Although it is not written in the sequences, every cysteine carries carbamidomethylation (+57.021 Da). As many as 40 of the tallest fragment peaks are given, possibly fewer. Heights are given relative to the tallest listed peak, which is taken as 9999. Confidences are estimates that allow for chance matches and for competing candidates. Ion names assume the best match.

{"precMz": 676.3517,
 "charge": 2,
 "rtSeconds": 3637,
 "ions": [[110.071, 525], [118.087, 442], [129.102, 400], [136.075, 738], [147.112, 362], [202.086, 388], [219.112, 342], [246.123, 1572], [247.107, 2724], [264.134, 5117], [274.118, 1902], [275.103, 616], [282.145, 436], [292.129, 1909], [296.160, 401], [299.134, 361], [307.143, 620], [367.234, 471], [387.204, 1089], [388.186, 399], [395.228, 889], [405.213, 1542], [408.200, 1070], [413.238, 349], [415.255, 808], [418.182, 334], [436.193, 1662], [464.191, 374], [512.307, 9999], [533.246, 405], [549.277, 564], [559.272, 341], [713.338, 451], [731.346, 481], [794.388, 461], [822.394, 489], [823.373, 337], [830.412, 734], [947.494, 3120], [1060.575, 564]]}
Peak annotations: y1 118.087, y4 415.255, y5 512.307, y9 947.494, y10 1060.575, b2 292.129, b3 405.213, b2-H2O 274.118, b2-NH3 275.103, b3-H2O 387.204, b3-NH3 388.186, b7-H2O 822.394, b7-NH3 823.373, b10-H2O++ 559.272, a2 264.134, int PPT 296.160, int PNS 299.134, int PPTV 395.228, int PNSH 436.193, int PNSHP 533.246, imm(H) 110.071, imm(Y) 136.075
Putative peptide: QYLPNSHPPTVV
Estimated confidence: 90%
Mods: none
Chemical formula: C62H94N16O18
Precursor mass error: -3.2 ppm
Matched intensity: 74%
Cleavages seen: 5 of 11
Protein match: Kappa-casein (CSN3, P07498)
Position in protein: 97-108
Protein's organism: Homo sapiens
Observed mass: 1350.689 Da

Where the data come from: Sample species: Homo sapiens. Fragmentation | HCD.